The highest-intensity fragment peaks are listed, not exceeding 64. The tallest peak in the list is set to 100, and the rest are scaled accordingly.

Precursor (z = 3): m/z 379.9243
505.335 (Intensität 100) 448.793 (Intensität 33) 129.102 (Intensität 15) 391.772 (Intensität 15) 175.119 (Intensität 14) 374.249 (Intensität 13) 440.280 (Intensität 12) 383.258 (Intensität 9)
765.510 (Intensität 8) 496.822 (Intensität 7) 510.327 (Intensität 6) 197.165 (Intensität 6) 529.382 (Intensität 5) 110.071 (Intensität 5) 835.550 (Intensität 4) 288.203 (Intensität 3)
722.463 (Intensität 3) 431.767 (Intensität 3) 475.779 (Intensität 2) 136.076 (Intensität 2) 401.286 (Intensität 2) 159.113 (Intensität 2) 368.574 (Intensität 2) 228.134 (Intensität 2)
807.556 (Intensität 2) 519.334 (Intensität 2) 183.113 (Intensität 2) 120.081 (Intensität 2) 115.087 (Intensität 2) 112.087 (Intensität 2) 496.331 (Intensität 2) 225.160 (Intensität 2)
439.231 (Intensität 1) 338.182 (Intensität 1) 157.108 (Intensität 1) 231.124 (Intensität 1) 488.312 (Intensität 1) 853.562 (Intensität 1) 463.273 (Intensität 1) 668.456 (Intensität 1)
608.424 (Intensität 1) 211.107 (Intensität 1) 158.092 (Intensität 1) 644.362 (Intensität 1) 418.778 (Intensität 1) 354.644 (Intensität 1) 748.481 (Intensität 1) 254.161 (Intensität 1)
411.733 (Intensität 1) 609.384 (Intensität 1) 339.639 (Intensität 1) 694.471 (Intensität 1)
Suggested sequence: KLNPRKIIR
Estimated probability: 0.99
PTMs: none | Theoretical neutral mass: 1136.7506 Da | Mass error: +0.4 ppm | Intensity explained: 75% | Bonds covered: 7 of 8 | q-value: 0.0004 | From protein: Serine/threonine-protein kinase RIO3 (RIOK3, O14730) | Position in protein: 318-326
Marked peaks:
112.087 immonium R-NH3
157.108 y1-H2O+
158.092 y1-NH3+
175.119 y1+
225.160 b2-NH3+
228.134 internal-LN
254.161 internal-PR
288.203 y2+
374.249 prec-NH3+++
383.258 y6-NH3++
391.772 y6++
401.286 y3+
440.280 y7-NH3++
448.793 y7++
496.822 y8-NH3++
505.335 y8++
529.382 y4+
608.424 internal-PRKII
609.384 b5+
668.456 y5-NH3+
765.510 y6-NH3+

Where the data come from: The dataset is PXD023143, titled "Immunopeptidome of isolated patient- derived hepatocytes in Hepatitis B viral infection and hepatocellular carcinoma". Sample from Homo sapiens. Sample details: extract: HLA-I bound peptides (immunoprecipitation). The samples were not digested with a protease. Peptides were fragmented with HCD and the spectra were recorded on Orbitrap Fusion Lumos.